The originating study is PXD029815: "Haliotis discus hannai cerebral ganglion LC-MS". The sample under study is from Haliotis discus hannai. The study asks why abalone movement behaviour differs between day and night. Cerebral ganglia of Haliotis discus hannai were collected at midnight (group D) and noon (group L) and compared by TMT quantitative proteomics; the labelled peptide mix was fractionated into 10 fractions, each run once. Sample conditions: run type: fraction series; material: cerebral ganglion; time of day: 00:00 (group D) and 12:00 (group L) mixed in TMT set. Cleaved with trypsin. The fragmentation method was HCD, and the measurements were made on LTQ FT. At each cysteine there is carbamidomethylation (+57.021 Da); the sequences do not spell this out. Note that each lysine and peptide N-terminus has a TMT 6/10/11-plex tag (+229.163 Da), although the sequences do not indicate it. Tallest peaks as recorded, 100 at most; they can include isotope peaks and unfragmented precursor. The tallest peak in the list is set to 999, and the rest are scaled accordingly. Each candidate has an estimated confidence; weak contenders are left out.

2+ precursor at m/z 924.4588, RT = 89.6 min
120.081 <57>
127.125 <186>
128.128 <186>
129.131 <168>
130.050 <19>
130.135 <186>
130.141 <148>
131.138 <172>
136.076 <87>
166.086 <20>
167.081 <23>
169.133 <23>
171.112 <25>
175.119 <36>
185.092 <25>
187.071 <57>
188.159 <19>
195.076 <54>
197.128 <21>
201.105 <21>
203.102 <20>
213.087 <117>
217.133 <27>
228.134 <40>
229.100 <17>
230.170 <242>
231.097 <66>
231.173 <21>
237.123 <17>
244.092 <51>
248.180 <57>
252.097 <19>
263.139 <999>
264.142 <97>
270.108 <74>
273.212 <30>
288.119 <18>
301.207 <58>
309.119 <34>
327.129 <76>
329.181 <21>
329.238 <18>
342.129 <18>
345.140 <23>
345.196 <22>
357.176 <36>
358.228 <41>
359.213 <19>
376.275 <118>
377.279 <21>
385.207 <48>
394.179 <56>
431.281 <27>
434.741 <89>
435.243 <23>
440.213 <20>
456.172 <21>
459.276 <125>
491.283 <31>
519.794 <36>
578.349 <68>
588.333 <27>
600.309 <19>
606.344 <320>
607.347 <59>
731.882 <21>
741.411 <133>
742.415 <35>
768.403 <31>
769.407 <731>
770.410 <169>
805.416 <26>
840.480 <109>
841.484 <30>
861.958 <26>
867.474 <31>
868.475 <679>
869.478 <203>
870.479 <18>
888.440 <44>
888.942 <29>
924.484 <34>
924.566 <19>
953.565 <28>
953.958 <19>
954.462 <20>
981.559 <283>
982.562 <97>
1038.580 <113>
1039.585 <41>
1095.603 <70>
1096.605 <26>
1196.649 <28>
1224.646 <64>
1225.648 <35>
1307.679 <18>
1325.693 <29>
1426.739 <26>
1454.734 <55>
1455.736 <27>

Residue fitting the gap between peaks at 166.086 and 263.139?
Between the peaks lies a gap of 97.053, matching proline (P), for which the residue mass is 97.053.

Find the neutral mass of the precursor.
It comes to 1846.903 Da, via (m/z − 1.00728) × 2.

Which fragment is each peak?
166.09 y1 +F; 263.14 y2 +P; 394.18 y3 +M; 301.21 b1 +A; 358.23 b2 +G; 459.28 b3 +T; 606.34 b4 +F; 769.41 b5 +Y; 868.48 b6 +V; 981.56 b7 +L; 1038.58 b8 +G; 1095.60 b9 +G; 1224.65 b10 +E; 1325.69 b11 +T; 1454.73 b12 +E; 588.33 b4-H2O; 1307.68 b11-H2O; 273.21 a1; 431.28 a3; 578.35 a4; 741.41 a5; 840.48 a6; 953.57 a7; 1196.65 a10; 1426.74 a12; 171.11 LG internal; 187.07 GE internal; 201.11 MP-CO internal; 203.10 ET-CO internal; 213.09 ET-H2O internal; 228.13 LGG internal; 229.10 MP internal; 231.10 ET internal; 244.09 GGE internal; 270.11 GET-H2O internal; 288.12 GET internal; 345.14 GGET internal; 357.18 LGGE internal; 120.08 immonium F; 136.08 immonium Y; 230.17 cleaved tag; 127.13 reporter ion; 128.13 reporter ion; 129.13 reporter ion; 130.14 reporter ion; 130.14 reporter ion; 131.14 reporter ion; 231.17 cleaved tag 13C; 264.14 y2 13C; 607.35 b4 13C; 742.42 a5 13C; 770.41 b5 13C; 841.48 a6 13C; 869.48 b6 13C; 870.48 b6 13C2; 982.56 b7 13C; 1039.59 b8 13C; 1096.61 b9 13C; 1225.65 b10 13C; 1455.74 b12 13C

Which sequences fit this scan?
AGTFYVLGGETEMPF, almost certain

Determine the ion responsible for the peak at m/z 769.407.
m/z 769.407: b5, the first 5 residues (AGTFY), charge 1+.

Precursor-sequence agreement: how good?
Calc. m/z 924.4580, error +0.9 ppm.

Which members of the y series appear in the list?
y1, y2 and y3.